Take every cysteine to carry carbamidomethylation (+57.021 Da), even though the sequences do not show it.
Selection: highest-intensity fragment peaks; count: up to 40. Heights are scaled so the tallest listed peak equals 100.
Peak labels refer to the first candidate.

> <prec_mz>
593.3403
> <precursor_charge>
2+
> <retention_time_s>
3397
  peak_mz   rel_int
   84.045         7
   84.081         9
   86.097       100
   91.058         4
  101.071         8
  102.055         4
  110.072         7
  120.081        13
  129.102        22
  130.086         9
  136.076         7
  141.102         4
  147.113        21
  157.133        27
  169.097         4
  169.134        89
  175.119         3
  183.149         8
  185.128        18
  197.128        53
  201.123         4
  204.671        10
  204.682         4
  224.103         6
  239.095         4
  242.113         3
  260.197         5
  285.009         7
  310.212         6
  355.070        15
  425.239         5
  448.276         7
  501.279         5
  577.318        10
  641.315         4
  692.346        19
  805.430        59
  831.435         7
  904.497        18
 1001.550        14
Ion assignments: y1 +K (147.11), y2 +I (260.20), y4 +ST (448.28), y5 +E (577.32), y6 +D (692.35), y7 +L (805.43), y8 +V (904.50), y9 +P (1001.55), y9^2+ (501.28), b2 +IA (185.13), y1-H2O (129.10), y1-NH3 (130.09), a2 (157.13), internal AP-CO (141.10), internal AP (169.10), internal PV-CO (169.13), internal PV (197.13), internal PVL (310.21), internal PVLD (425.24), internal PVLDES (641.32), imm. E-H2O (84.05), imm. K-NH3 (84.08), imm. L/I (86.10), imm. E (102.06)
Top hit: IAPVLDESTIK
Est. probability: 0.99
Mods: none
Molecular formula: C53H92N12O18
Monoisotopic mass: 1184.6653 Da
Precursor error: +0.7 ppm
Explained intensity: 82%
Bonds covered: 8 of 10
Stretches of unproven order: I1-A2, S8-T9

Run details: Protease for the digest: trypsin. The mass spectrometer was Q Exactive.